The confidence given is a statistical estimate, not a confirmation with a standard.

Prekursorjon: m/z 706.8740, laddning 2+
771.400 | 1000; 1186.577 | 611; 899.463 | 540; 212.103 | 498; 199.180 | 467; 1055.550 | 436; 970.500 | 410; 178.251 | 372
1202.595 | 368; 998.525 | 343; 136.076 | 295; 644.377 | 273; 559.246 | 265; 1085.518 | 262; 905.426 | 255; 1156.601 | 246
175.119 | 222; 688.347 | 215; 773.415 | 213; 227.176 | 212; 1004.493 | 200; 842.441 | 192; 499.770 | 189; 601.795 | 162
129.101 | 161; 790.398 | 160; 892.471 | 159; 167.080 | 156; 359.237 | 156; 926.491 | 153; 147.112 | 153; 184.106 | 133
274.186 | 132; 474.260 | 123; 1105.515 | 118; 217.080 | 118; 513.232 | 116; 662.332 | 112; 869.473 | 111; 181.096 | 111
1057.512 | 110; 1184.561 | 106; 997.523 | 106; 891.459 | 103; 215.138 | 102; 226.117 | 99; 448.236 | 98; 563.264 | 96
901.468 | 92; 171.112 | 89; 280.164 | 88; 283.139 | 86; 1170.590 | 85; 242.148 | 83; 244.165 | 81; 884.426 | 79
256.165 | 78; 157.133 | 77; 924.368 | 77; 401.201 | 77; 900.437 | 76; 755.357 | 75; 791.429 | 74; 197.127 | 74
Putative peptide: IITDAGAPAEDLAR, 0.99
Modifications: none
Chemical formula: C60H101N17O22
Theoretical neutral mass: 1411.7307 Da
Precursor mass error: +1.9 ppm
Explained intensity: 35%
Bond coverage: 9 of 13
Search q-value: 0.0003
Measured neutral mass: 1411.733 Da
Ions assigned: 175.119 is y1+, 199.180 is a2+, 226.117 is int GAP, 227.176 is b2+, 359.237 is y3+, 401.201 is int ITDA, 474.260 is y4+, 771.400 is y7+, 842.441 is y8+, 899.463 is y9+, 970.500 is y10+, 1085.518 is y11+, 1186.577 is y12+

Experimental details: In terms of species, the sample is from Moorella thermoacetica ATCC 39073. Recorded for this sample: strain: ATCC 39073. Protease: trypsin. Setup: Orbitrap Fusion Lumos, HCD.